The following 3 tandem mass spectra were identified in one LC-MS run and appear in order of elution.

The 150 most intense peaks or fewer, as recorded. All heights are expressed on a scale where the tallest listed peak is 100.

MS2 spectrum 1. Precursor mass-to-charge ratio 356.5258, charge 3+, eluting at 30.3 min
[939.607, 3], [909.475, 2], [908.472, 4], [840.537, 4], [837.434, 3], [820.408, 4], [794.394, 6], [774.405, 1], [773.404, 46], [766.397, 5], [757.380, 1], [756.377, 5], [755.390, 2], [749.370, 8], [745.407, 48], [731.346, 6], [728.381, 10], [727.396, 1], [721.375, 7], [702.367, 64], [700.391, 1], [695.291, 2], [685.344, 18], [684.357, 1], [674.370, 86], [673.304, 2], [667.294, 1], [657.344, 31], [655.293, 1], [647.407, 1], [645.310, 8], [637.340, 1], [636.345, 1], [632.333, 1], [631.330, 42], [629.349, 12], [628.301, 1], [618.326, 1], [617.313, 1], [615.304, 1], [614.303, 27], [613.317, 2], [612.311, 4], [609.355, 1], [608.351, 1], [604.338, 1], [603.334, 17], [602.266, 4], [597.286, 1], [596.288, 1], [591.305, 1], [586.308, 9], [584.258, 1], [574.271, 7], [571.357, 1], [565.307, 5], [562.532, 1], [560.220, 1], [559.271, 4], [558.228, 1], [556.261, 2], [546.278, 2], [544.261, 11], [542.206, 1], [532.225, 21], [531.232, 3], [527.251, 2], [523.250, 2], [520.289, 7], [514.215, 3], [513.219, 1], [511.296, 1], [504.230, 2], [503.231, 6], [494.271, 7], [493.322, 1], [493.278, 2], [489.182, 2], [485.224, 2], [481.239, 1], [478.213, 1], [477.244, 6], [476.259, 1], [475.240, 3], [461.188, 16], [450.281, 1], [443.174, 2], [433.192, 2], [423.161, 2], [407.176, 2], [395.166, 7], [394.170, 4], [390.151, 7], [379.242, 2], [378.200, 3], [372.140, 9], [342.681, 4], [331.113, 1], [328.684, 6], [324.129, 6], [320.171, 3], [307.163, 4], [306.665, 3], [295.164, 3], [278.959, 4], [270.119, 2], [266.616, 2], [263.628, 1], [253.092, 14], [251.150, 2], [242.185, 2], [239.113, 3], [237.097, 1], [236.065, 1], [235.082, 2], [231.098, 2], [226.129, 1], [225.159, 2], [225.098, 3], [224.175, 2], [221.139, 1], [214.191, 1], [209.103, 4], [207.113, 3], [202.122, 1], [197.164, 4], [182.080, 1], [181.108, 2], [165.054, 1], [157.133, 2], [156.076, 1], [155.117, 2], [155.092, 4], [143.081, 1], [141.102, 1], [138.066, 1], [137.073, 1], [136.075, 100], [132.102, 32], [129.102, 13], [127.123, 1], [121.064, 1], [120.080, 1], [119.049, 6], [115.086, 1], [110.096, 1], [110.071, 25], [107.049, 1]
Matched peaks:
mz,ion
110.07,H immonium
115.09,int. AA-CO
132.10,y1
136.08,Y immonium
143.08,int. AA
181.11,int. HA-CO
209.10,int. HA
214.19,a2
224.18,b2-H2O
225.10,int. HD-CO
225.16,b2-NH3
242.19,b2
251.15,int. LH
253.09,int. HD
295.16,y2
307.16,b5-H2O(2+)
324.13,int. DHA
342.68,b6-H2O(2+)
378.20,b7-H2O(2+)
379.24,b3
390.15,int. HDH
395.17,int. DHAA
461.19,int. HDHA
476.26,b4-H2O
477.24,b4-NH3
494.27,b4
603.33,a5
604.34,a5 isotope
614.30,b5-NH3
615.30,b5-NH3 isotope
631.33,b5
632.33,b5 isotope
674.37,a6
684.36,b6-H2O
685.34,b6-NH3
702.37,b6
745.41,a7
755.39,b7-H2O
756.38,b7-NH3
757.38,b7-NH3 isotope
773.40,b7
774.41,b7 isotope
Top candidate: KLHDHAAYL - very high, 99%
Chemical formula: C49H74N14O13; Theoretical neutral mass: 1066.5560 Da; Mass error: -0.4 ppm; Order not fixed by the main ion series: K1-L2

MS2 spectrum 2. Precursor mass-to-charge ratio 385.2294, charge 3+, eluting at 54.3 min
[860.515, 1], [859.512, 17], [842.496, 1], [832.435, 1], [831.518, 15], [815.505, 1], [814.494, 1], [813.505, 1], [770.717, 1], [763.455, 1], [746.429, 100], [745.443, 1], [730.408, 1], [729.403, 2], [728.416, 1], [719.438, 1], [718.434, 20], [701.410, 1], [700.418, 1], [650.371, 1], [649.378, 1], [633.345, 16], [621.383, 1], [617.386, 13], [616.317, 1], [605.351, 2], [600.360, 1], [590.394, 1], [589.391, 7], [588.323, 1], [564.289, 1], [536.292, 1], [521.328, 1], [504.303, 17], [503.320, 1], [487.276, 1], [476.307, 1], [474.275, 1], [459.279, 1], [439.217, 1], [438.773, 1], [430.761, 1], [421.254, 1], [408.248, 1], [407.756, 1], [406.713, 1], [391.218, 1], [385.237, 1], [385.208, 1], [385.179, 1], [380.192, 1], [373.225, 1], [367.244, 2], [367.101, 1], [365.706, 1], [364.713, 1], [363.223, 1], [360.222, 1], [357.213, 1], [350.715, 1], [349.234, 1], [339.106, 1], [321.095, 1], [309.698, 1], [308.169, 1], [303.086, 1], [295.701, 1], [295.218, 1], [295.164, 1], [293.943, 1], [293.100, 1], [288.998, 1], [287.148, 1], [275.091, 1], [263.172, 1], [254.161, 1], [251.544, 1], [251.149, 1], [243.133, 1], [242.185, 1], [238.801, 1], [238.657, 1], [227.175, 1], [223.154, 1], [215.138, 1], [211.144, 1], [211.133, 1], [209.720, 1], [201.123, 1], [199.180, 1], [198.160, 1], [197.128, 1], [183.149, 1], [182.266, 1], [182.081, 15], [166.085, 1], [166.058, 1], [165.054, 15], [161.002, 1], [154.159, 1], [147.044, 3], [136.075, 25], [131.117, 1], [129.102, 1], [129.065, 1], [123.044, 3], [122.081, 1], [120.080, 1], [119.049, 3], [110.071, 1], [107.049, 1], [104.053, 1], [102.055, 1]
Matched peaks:
mz,ion
102.06,E immonium
110.07,H immonium
136.08,Y immonium
182.08,y1
183.15,a2
199.18,int. II-CO
211.14,b2
215.14,int. LE-CO
223.15,int. HL-CO
227.18,int. II
243.13,int. LE
251.15,int. HL
254.16,int. PR
295.16,y2
349.23,b3-H2O
364.71,b6-H2O(2+)
367.24,b3
380.19,int. HLE
391.22,int. PRH
408.25,y3
421.25,b7-H2O(2+)
476.31,a4
487.28,b4-NH3
504.30,b4
536.29,int. RHLE
589.39,a5
590.39,a5 isotope
600.36,b5-NH3
617.39,b5
633.35,int. PRHLE
650.37,y5
718.43,a6
719.44,a6 isotope
728.42,b6-H2O
729.40,b6-NH3
730.41,b6-NH3 isotope
746.43,b6
831.52,a7
859.51,b7
860.52,b7 isotope
Top candidate: LPRHLEIIY - very high, 99%
Chemical formula: C55H88N14O13; Theoretical neutral mass: 1152.6655 Da; Mass error: +0.7 ppm; Order not fixed by the main ion series: L1-P2

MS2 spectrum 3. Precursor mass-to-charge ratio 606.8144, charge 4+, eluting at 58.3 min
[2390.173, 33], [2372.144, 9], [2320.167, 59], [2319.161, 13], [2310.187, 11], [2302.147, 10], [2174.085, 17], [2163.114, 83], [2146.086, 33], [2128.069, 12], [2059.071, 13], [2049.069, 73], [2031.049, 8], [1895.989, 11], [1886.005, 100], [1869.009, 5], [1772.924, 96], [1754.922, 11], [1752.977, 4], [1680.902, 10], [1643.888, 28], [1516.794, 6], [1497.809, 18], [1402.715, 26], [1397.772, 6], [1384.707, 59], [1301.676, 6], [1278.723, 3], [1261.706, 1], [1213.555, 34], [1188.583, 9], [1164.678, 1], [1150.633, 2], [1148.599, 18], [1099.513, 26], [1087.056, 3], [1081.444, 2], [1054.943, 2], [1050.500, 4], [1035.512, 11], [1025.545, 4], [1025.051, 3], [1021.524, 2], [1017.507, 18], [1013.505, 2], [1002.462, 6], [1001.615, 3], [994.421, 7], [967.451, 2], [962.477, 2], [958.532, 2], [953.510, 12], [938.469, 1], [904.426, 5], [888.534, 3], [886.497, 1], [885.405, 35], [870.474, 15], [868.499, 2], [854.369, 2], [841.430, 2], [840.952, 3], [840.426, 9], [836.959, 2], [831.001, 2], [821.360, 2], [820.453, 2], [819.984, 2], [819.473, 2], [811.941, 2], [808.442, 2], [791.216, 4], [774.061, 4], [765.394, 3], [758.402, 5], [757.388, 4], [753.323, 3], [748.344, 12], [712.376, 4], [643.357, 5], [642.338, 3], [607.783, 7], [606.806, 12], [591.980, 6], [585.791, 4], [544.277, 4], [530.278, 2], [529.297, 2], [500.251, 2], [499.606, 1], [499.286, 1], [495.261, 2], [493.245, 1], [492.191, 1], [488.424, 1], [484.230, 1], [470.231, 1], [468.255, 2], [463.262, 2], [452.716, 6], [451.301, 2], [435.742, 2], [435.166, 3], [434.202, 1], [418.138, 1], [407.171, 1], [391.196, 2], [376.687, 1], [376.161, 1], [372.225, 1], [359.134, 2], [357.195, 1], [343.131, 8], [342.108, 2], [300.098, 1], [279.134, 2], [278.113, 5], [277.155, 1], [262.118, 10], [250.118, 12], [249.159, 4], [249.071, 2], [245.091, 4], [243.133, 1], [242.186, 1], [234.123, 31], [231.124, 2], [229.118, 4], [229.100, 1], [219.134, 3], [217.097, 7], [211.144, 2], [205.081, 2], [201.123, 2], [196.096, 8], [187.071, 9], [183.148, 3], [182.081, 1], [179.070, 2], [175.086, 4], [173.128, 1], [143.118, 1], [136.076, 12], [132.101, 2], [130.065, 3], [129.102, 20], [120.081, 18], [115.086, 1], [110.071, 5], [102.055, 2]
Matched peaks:
mz,ion
102.06,E immonium
110.07,H immonium
120.08,F immonium
136.08,Y immonium
234.12,a2
242.19,int. LK
243.13,int. IE
245.09,b2-NH3
249.07,y2
249.16,int. YI-CO
250.12,y7(3+)
262.12,b2
277.16,int. YI
278.11,int. NY
359.13,b3-NH3
372.23,int. KDK
376.16,b3
391.20,int. NYI
434.20,y8-H2O(2+)
492.19,y4
499.61,y13(3+)
748.34,y7
885.41,y8
1013.51,y9
1025.05,y17(2+)
1025.55,y17(2+) isotope
1643.89,y14
1754.92,y15-H2O
1772.92,y15
1886.01,y16
2031.05,b17-NH3
2049.07,y17
2146.09,y18-NH3
2163.11,y18
2310.19,y19
Top candidate: NFNYIEFTRILKHGAKDKDD - high, 90%
Chemical formula: C109H166N30O33; Theoretical neutral mass: 2423.2234 Da; Mass error: +2.1 ppm; Order not fixed by the main ion series: T8-L11, G14-K16, D17-K18

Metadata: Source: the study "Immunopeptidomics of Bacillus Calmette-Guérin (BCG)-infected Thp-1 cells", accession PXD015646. The sample: organism: Homo sapiens infected with Mycobacterium bovis BCG; strain: THP-1; material: macrophage-like cells (PMA-differentiated); treatment: infection with BCG-GFP; extract: HLA class I-bound peptides (W6/32 immunoprecipitation); fraction: pooled even HPLC fractions. Digestion enzyme: none used. Acquisition instrument: Orbitrap Fusion Lumos.